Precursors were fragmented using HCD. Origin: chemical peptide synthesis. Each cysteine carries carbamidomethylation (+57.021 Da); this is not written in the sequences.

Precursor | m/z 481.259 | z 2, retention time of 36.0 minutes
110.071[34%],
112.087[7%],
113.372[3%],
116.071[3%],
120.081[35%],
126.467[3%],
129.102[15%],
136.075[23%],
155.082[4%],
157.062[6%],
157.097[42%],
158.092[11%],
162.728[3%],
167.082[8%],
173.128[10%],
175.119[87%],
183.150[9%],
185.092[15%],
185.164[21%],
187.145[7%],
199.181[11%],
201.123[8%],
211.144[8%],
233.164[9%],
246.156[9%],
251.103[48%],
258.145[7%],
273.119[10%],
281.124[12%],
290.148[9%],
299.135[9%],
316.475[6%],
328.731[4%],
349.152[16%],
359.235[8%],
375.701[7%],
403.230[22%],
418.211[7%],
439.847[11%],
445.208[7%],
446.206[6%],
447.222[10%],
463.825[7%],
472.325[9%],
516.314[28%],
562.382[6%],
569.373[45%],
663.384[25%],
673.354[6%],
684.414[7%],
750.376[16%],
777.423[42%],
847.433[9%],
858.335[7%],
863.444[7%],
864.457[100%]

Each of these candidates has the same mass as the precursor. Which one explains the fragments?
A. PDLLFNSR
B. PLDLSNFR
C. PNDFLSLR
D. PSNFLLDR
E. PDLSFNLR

D: PSNFLLDR. Ion matches (b and y): 2 for A, 3 for B, 2 for C, 10 for D and 2 for E.

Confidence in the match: confident, 99%
Marked peaks: y1 at 175.12, y2 at 290.15, y3 at 403.23, y4 at 516.31, y5 at 663.38, y6 at 777.42, y7 at 864.46, b2 at 185.09, b3 at 299.14, b4 at 446.21, y1-17 at 158.09, y2-17 at 273.12, y7-17 at 847.43, b2-18 at 167.08, b3-18 at 281.12, a2 at 157.10, a4 at 418.21, internal SNF at 349.15, immonium R-17 at 112.09, immonium F at 120.08